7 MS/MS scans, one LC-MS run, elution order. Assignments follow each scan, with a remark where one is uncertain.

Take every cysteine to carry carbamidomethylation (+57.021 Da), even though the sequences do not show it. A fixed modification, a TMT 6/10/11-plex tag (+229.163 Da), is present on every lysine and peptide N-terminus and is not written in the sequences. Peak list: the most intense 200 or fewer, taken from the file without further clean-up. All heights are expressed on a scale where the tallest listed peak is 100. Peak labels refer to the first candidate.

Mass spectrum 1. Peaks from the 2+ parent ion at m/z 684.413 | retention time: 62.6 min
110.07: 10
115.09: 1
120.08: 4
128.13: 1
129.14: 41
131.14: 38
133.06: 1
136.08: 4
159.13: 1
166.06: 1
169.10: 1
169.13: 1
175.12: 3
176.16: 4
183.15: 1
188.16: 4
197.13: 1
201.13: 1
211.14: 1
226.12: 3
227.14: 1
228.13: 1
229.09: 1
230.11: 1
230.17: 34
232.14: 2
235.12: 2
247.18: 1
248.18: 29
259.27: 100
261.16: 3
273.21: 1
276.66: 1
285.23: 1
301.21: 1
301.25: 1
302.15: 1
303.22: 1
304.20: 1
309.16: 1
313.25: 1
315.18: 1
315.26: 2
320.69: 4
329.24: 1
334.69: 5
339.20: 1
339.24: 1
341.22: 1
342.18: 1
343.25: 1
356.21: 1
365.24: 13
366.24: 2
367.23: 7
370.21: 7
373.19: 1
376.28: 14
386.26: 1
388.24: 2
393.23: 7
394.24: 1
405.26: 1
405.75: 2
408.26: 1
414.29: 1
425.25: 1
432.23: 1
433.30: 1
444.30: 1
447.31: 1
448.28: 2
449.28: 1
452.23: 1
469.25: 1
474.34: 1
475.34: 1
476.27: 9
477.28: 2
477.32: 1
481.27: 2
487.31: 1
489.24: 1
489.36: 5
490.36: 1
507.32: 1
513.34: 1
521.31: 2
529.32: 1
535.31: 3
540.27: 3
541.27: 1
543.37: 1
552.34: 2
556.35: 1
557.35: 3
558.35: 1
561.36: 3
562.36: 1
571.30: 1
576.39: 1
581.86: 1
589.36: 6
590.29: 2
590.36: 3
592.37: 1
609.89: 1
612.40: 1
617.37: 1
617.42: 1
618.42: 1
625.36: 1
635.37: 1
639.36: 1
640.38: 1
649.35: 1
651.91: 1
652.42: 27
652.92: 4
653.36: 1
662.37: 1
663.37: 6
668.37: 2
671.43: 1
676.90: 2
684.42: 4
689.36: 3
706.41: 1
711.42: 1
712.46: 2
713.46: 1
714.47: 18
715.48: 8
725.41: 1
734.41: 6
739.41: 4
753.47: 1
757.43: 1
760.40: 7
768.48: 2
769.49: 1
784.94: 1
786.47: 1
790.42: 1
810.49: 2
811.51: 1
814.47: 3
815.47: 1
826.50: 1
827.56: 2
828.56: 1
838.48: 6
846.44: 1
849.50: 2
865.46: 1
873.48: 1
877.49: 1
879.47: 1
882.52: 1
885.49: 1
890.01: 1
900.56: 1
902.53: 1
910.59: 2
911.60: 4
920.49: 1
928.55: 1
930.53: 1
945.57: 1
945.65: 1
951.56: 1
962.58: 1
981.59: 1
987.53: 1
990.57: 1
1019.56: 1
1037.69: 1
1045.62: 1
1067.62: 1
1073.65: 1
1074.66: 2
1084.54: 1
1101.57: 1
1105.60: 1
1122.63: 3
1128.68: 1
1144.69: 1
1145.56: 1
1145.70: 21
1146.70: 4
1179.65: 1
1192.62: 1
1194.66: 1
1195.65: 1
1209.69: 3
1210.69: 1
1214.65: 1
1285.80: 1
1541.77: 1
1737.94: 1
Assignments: tag reporter 128.13 | tag reporter 129.14 | tag reporter 131.14 | immonium Y 136.08 | tag ion 230.17 | a1 365.24 | a1 13C 366.24 | y1 376.28 | b1 393.23 | b1 13C 394.24 | b2-CH4SO 476.27 | b2-CH4SO 13C 477.28 | y2 489.36 | y2 13C 490.36 | b2 540.27 | b2 13C 541.27 | b3-CH4SO 589.36 | b3-CH4SO 13C 590.36 | y3 617.42 | y3 13C 618.42 | a3 625.36 | precursor-CH4SO^2 651.91 | precursor-CH4SO^2 13C 652.42 | precursor-CH4SO^2 13C2 652.92 | b3 653.36 | y4 714.47 | y4 13C 715.48 | b5-CH4SO 814.47 | b5-CH4SO 13C 815.47 | y5 827.56 | y5 13C 828.56 | y6-CH4SO 910.59 | y6-CH4SO 13C 911.60
Putative peptide: YM[+15.9949]LPQLK picked at isotope +1
Est. probability: 85%
Also possible: nothing close
Molecular formula: C58[13C]8H109N11[15N]2O15S
Matched intensity: 40%
Order not fixed by the main ion series: none

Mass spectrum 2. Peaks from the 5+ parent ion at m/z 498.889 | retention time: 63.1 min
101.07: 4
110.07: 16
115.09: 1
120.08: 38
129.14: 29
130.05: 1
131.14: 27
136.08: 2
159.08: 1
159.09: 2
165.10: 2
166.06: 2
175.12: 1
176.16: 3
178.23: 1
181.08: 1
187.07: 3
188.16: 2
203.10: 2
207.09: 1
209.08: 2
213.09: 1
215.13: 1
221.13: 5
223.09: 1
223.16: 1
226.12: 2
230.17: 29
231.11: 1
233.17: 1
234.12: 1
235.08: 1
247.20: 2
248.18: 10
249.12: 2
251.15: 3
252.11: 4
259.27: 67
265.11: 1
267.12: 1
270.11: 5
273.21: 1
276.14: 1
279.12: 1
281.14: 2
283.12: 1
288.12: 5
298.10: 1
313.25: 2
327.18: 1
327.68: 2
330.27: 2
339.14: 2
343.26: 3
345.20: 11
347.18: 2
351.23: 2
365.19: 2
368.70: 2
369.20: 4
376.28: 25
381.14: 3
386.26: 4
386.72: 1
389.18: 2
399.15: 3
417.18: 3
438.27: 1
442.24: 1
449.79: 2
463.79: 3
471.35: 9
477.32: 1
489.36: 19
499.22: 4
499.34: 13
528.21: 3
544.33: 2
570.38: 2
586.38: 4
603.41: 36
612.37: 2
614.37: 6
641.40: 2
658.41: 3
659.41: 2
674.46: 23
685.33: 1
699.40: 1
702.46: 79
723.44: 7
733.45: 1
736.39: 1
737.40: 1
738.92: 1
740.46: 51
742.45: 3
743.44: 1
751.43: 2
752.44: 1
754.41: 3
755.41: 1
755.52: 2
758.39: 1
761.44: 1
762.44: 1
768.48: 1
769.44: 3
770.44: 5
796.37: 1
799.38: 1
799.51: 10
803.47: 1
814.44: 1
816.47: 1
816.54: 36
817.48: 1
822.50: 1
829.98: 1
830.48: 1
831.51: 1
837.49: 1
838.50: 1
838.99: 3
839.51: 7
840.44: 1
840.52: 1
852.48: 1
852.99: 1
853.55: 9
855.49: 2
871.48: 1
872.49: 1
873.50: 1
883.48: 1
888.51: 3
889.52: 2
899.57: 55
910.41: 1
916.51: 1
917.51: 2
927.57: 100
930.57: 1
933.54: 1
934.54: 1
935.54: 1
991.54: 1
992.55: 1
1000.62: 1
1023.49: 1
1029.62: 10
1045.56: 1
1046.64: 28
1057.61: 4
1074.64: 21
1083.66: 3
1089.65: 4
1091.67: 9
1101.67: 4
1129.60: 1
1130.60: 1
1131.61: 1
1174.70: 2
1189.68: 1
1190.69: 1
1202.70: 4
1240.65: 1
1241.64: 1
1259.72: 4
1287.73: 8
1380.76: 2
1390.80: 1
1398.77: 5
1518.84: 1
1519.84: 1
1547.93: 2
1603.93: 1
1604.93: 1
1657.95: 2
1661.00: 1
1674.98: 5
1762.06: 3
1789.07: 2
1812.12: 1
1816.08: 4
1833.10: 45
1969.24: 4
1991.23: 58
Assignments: immonium Q 101.07 | immonium H 110.07 | immonium F 120.08 | tag reporter 129.14 | tag reporter 131.14 | internal GE-CO 159.08 | internal GE 187.07 | internal TF-CO 221.13 | internal IH-CO 223.16 | internal PQ 226.12 | tag ion 230.17 | internal TF-H2O 231.11 | internal TF 249.12 | internal IH 251.15 | internal HN 252.11 | internal GET-H2O 270.11 | internal QF 276.14 | internal GET 288.12 | b1 345.20 | internal IHN 365.19 | y1 376.28 | y2-H2O 471.35 | y2 489.36 | y3-NH3 586.38 | y3 603.41 | a2 674.46 | y10-H2O^2 699.40 | b2 702.46 | y4-NH3 723.44 | y4 740.46 | b3 799.51 | precursor^3 830.48 | y5 853.55 | a4 899.57 | b4 927.57 | y6 1000.62 | a5 1046.64 | b5-NH3 1057.61 | b5 1074.64 | y7-H2O 1083.66 | y7 1101.67 | a6 1174.70 | b6 1202.70 | b7 1259.72 | y9 1287.73 | y10-NH3 1398.77
Putative peptide: DKPQFQGETFIHNLK picked at isotope +1
Est. probability: 99%
Also possible: nothing close
Molecular formula: C106[13C]12H184N25[15N]3O30
Matched intensity: 61%
Order not fixed by the main ion series: none

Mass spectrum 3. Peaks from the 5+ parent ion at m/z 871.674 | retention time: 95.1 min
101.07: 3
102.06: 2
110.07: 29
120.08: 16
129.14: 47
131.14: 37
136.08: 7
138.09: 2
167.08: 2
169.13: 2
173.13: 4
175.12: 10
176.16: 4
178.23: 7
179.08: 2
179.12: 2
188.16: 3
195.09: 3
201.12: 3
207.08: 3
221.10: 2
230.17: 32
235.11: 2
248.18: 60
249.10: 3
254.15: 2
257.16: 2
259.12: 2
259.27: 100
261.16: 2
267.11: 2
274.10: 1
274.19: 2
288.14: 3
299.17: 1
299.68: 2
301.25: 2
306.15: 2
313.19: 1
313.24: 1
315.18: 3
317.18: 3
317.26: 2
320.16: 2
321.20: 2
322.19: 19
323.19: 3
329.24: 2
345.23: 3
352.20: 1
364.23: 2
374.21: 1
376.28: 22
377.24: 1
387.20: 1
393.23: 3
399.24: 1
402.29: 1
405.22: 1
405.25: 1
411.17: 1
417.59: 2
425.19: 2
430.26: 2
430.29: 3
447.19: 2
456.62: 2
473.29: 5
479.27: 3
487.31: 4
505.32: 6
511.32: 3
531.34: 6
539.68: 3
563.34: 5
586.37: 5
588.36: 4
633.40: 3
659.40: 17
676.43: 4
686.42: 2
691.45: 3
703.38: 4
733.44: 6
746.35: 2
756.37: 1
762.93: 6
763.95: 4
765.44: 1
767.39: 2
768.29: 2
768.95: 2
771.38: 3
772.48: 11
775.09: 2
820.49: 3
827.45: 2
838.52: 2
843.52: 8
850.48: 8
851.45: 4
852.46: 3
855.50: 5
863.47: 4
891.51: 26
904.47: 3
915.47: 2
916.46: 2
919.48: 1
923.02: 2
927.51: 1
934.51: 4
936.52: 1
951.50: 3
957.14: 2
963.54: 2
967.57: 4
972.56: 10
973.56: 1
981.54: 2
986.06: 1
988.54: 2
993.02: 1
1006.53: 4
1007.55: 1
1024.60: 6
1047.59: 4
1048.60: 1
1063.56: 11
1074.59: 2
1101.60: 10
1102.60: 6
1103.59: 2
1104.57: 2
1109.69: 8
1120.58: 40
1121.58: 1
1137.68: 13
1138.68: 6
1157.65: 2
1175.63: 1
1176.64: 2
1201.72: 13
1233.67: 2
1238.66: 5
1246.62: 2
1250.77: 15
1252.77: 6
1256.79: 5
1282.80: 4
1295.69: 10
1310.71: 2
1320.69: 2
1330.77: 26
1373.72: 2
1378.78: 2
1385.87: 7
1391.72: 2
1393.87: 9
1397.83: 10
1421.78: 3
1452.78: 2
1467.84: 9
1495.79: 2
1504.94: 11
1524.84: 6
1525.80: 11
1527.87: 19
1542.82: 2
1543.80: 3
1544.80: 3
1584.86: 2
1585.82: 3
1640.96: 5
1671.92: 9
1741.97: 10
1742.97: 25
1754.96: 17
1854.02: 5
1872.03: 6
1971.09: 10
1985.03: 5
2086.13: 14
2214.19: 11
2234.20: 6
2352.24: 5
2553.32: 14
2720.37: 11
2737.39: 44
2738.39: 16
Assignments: immonium Q 101.07 | immonium E 102.06 | immonium H 110.07 | immonium F 120.08 | tag reporter 129.14 | tag reporter 131.14 | tag ion 230.17 | y1 376.28 | b7^3 417.59 | y2-H2O 487.31 | y2 505.32 | y3-CH4SO 588.36 | y4-CH4SO 703.38 | b9^2 763.95 | y4 767.39 | b10^2 820.49 | b11-NH3^2 855.50 | y6-CH4SO 963.54 | b4 967.57 | b5 1024.60 | a6 1109.69 | b6 1137.68 | b6 13C 1138.68 | b7 1250.77 | y9-H2O 1310.71 | b8 1397.83 | y11-CH4SO 1452.78
Putative peptide: KNEHGLLFEISPQDKEPWTSTSLLFDM[+15.9949]EK picked at isotope +2
Est. probability: 80%
Also possible: KNEHGLLFEISPQDKEPW[+15.9949]TSTSLLFDMEK picked at isotope +2 (prob. 5%)
The fragments leave the site open.

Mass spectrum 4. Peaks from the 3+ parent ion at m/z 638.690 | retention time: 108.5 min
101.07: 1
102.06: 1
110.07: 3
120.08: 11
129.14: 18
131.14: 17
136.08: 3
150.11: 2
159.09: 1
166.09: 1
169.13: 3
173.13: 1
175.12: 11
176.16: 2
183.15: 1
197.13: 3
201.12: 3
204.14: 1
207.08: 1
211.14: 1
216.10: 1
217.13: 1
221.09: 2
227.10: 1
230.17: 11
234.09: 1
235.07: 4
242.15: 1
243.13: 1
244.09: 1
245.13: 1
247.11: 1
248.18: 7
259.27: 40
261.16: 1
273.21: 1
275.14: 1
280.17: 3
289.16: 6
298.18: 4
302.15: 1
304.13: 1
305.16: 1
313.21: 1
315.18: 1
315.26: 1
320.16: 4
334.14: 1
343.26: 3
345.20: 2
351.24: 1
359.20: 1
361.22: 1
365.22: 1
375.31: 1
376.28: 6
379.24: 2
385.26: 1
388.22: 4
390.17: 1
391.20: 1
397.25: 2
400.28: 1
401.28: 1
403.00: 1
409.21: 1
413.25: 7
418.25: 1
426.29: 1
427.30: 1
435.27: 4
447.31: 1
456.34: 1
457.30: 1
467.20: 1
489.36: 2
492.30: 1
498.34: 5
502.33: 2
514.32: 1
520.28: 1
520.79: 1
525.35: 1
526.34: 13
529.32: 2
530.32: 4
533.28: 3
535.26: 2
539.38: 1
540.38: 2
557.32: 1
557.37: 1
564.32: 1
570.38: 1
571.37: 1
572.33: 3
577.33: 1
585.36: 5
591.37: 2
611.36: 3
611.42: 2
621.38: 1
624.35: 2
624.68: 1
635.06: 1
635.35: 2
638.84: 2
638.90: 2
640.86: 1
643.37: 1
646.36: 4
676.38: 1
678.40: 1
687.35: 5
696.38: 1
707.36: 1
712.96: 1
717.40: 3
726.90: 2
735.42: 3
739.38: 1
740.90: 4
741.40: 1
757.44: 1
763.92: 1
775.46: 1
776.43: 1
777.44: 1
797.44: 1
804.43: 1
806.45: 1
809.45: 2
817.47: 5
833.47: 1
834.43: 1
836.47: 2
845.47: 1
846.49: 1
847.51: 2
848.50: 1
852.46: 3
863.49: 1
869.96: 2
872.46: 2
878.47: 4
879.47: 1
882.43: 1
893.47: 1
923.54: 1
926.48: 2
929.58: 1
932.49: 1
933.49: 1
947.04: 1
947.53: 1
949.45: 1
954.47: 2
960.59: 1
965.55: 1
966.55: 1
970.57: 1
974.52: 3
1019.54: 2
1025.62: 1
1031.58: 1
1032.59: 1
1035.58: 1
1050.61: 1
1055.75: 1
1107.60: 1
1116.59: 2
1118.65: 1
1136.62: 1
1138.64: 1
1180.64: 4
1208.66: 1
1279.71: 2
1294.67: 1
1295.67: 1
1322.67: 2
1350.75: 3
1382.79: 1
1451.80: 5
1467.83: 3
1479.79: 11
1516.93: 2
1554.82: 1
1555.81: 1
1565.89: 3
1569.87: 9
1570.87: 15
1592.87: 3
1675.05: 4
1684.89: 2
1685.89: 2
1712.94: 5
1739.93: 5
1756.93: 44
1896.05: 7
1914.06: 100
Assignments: none made
Putative peptide: no peptide assigned

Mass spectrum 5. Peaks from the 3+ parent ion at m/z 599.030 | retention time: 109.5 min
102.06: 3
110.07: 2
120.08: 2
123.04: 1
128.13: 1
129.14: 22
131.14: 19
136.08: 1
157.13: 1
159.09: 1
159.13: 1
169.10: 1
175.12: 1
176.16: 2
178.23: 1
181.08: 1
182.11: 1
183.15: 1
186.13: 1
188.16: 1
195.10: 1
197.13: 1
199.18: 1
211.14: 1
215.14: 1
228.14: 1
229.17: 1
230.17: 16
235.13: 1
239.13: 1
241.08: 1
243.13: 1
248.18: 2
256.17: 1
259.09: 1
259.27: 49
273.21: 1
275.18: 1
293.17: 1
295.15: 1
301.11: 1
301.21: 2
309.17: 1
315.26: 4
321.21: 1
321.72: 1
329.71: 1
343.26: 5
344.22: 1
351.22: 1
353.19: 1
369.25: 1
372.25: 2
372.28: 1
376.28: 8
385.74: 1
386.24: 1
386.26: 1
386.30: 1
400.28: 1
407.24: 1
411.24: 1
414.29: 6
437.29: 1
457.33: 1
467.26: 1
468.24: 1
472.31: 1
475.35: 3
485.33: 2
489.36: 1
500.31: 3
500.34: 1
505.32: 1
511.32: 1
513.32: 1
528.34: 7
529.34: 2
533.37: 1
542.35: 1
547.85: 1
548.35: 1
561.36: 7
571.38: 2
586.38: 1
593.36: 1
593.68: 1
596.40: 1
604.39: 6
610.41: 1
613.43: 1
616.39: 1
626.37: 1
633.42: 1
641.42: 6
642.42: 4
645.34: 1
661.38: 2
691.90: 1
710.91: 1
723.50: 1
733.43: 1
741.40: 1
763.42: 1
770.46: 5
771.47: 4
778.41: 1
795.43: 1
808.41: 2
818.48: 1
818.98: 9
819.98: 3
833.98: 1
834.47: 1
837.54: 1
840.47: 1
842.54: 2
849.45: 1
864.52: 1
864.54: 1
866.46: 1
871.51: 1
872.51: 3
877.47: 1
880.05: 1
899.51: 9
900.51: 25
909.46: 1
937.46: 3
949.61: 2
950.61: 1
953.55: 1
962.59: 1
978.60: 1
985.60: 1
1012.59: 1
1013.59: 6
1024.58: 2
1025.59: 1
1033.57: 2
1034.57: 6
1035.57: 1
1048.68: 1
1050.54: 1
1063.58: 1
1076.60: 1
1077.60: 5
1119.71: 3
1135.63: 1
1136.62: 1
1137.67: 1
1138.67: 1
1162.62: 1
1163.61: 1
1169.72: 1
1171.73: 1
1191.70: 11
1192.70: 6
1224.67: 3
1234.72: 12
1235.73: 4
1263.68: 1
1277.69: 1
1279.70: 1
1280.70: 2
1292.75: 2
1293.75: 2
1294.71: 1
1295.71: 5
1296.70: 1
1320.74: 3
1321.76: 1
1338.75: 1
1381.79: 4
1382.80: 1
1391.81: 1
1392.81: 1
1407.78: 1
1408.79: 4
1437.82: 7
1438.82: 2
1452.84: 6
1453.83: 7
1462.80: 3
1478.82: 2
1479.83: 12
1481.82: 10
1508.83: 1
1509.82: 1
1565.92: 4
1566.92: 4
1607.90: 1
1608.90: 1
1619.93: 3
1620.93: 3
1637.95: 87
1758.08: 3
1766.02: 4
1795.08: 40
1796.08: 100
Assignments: immonium E 102.06 | immonium F 120.08 | tag reporter 128.13 | tag reporter 129.14 | tag reporter 131.14 | tag ion 230.17 | a1 315.26 | b1 343.26 | y1 376.28 | a2 386.30 | b2 414.29 | y2-H2O 457.33 | y2 475.35 | a3 533.37 | b3 561.36 | y3-H2O 586.38 | precursor-NH3^3 593.36 | y3 604.39 | y4 741.40 | y5 840.47 | b6 842.54 | y6 953.55 | y7 1024.58 | y7 13C 1025.59 | y8 1137.67 | y8 13C 1138.67 | b9 1191.70 | b9 13C 1192.70 | y9 1234.72 | y9 13C 1235.73 | a10 1292.75 | a10 13C 1293.75 | b10 1320.74 | y10 1381.79 | y10 13C 1382.80 | y11 1452.84 | y11 13C 1453.83 | precursor 1795.08
Putative peptide: LAFPLAIVDEVK plus a sodium ion in place of a proton (+21.982 Da), site not determined
Est. probability: 40%
Also possible: nothing close

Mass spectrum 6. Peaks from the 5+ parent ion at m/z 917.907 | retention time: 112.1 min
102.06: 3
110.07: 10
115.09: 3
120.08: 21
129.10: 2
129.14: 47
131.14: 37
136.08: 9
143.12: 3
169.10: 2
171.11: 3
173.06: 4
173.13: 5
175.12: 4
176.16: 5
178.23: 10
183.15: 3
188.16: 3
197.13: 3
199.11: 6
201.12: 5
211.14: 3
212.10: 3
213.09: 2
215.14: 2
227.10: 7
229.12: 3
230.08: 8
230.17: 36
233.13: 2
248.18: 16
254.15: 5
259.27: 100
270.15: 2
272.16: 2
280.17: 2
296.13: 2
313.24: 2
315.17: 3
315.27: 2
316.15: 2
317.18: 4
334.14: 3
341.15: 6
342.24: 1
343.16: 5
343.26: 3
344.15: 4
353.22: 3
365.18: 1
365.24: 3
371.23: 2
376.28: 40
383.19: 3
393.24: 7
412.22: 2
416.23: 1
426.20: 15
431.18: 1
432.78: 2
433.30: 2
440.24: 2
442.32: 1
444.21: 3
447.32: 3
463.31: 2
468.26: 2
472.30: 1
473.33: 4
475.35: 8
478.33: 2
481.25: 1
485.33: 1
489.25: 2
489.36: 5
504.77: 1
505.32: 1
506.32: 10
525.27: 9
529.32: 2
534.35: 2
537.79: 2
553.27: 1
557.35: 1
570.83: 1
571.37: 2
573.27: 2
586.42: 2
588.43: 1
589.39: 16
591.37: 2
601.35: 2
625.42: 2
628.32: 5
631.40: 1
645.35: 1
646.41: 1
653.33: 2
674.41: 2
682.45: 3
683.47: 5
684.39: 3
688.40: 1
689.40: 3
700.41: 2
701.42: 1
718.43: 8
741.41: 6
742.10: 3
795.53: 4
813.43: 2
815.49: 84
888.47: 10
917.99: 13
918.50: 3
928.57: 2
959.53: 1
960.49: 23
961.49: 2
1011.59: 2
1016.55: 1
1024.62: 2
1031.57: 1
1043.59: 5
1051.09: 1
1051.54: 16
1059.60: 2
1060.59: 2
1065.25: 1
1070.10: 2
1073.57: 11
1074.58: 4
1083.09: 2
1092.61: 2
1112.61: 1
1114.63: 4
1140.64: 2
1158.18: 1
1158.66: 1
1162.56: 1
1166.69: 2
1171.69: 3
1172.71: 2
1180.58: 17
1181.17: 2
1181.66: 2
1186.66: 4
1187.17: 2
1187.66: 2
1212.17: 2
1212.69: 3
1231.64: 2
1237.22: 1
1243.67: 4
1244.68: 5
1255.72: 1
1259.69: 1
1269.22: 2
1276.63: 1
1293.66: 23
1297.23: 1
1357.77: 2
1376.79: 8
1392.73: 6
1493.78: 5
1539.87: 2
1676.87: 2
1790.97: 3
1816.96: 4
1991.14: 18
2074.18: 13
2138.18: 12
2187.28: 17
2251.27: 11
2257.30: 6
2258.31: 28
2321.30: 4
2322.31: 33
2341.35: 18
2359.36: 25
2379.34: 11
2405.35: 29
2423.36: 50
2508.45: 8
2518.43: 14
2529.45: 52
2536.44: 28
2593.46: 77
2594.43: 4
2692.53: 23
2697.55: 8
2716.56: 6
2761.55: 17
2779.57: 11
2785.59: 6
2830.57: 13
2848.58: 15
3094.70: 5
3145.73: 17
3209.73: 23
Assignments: immonium E 102.06 | immonium F 120.08 | tag reporter 129.14 | tag reporter 131.14 | immonium Y 136.08 | internal IG-CO 143.12 | internal PA 169.10 | internal IG 171.11 | internal SI-CO 173.13 | internal LP-CO 183.15 | internal TI-H2O 197.13 | internal PE-CO 199.11 | internal SI 201.12 | internal LP 211.14 | internal TI 215.14 | internal PE 227.10 | internal ID 229.12 | tag ion 230.17 | internal TIG-H2O 254.15 | internal PAT 270.15 | internal TIG 272.16 | internal SID 316.15 | internal FAD 334.14 | internal PEN 341.15 | internal ENV 343.16 | internal IDD 344.15 | a1 365.24 | internal TIGV 371.23 | y1 376.28 | b1 393.24 | internal SIDD 431.18 | y2 475.35 | a2 478.33 | b2 506.32 | y3 589.39 | internal DKQ 601.35 | a4 646.41 | b4 674.41 | y4 718.43 | y5 815.49 | y6 928.57 | y7 1043.59 | b12-H2O^2 1060.59 | y8 1114.63 | b15^2 1212.17 | y9-NH3 1244.68 | b17^2 1297.23 | y10-NH3 1357.77 | b8 1376.79 | b11 1991.14 | b12-CH4SO 2074.18 | b12 2138.18 | b13-CH4SO 2187.28 | b13 2251.27 | b14-CH4SO 2258.31 | b14 2322.31 | b15-CH4SO 2359.36 | b15-H2O 2405.35 | b15 2423.36 | a16 2508.45 | b16-H2O 2518.43 | b17-CH4SO 2529.45 | b16 2536.44 | b17 2593.46 | b18 2692.53 | b19-H2O 2761.55 | b19 2779.57 | b20-H2O 2848.58 | b22 3094.70 | b23-CH4SO 3145.73 | b23 3209.73
Putative peptide: YLPATEKDKQEM[+15.9949]LATIGVSSIDDLFADIPENVK picked at isotope +2
Est. probability: 99%
Also possible: nothing close
Molecular formula: C194[13C]16H340N42[15N]4O64S
Matched intensity: 62%
Order not fixed by the main ion series: P3-A4, T5-D8, K9-E11, S20-D22, L24-F25

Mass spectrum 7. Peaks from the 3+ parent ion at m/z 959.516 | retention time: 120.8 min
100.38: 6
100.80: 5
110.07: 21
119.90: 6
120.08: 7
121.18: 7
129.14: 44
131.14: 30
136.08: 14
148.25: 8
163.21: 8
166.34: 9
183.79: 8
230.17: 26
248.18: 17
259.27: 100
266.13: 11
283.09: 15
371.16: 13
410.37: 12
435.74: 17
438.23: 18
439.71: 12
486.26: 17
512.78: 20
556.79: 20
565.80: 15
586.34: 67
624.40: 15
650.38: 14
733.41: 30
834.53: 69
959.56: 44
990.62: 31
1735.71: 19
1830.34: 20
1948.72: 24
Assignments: immonium H 110.07 | immonium F 120.08 | tag reporter 129.14 | tag reporter 131.14 | immonium Y 136.08 | tag ion 230.17 | b6^2 435.74 | b7^2 486.26 | b8-H2O^2 512.78 | b4 586.34 | y3 624.40 | y10^2 650.38 | b5 733.41 | y5 834.53 | y7 990.62
Putative peptide: GLADFHTASVGYQPPN[+0.9840]GVPIFTK picked at isotope +1
Est. probability: 75%
Also possible: GLADFHTASVGYQ[+0.9840]PPN[+0.9840]GVPIFTK (prob. 10%)
The extra dalton could be deamidation or an isotope peak.

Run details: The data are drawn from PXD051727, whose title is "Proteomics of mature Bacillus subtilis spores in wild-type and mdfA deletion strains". The sample derives from Bacillus subtilis PY79. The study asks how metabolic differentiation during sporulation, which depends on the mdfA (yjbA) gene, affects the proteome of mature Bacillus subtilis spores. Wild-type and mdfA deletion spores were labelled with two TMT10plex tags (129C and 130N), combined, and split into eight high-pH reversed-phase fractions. Conditions of this sample: strain: PY79; material: mature spores; extract: high pH reversed-phase peptide fraction; fraction: 6. The digestion used trypsin. Spectra were acquired on Orbitrap Fusion.